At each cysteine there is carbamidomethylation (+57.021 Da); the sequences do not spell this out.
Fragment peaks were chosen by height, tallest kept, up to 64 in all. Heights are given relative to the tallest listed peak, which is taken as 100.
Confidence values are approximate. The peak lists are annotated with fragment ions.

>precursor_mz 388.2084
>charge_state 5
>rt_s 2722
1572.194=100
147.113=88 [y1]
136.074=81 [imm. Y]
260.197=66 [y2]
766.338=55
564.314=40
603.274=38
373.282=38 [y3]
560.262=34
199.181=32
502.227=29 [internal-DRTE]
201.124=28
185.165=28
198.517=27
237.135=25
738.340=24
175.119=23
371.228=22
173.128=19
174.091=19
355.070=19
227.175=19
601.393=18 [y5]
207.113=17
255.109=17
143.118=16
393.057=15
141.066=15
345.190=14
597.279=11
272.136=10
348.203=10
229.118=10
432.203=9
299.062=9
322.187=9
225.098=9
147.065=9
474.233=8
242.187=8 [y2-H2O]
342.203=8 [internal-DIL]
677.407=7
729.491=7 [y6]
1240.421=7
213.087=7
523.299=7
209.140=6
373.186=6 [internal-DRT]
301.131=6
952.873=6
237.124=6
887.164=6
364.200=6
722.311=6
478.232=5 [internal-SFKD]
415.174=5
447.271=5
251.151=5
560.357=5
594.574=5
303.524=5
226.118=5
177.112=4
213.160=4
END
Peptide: ADRTETYHSFKDILLK
Confidence: highly likely
Elemental formula: C87H137N23O27 | Calculated monoisotopic mass: 1936.0054 Da | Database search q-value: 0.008 | Protein match: Cofilin, actophorin, putative (G4LX89) | Protein positions: 43-58 | Taxon: Schistosoma mansoni | Order not fixed by the main ion series: A1-F10, D12-I13

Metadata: The origin of the sample is Schistosoma mansoni. Recorded for this sample: material: esophageal fragment; time: adult, 45 days after mouse infection. The proteins underwent trypsin digestion.